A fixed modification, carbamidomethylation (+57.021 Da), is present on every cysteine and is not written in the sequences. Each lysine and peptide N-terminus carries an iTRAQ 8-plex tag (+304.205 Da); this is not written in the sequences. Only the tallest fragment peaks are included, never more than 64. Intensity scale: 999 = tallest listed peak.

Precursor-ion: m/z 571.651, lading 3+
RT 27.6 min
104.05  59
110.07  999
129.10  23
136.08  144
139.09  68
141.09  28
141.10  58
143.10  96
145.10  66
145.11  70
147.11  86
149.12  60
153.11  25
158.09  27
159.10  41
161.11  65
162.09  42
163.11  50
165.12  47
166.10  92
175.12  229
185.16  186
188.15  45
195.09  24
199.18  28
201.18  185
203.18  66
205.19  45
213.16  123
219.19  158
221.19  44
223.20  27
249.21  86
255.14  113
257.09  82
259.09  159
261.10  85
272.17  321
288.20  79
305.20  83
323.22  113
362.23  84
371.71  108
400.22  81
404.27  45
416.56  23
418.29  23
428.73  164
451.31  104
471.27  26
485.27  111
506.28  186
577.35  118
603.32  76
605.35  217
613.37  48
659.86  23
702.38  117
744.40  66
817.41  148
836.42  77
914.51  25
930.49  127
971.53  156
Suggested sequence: GSGVHGGLMVLEPR
Conf.: 99%
Mods: only the fixed ones
Molecular formula: C67[13C]7H125N22[15N]O21S
Explained intensity: 52%
Bond coverage: 10 of 13
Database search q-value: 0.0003
Order not shown by the fragments: S2-G3, V10-E12
Ions assigned: 104.05 is imm. M, 110.07 is imm. H, 158.09 is y1-NH3, 175.12 is y1, 185.16 is VL-CO internal, 195.09 is HG internal, 213.16 is VL internal, 255.14 is y2-NH3, 272.17 is y2, 362.23 is b1, 371.71 is b5++, 400.22 is b6++, 428.73 is b7++, 485.27 is b8++, 506.28 is b3, 577.35 is a4, 605.35 is b4, 613.37 is y5, 744.40 is y6, 914.51 is y8, 971.53 is y9

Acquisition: Proteolytic enzyme: trypsin. The instrument was Q Exactive.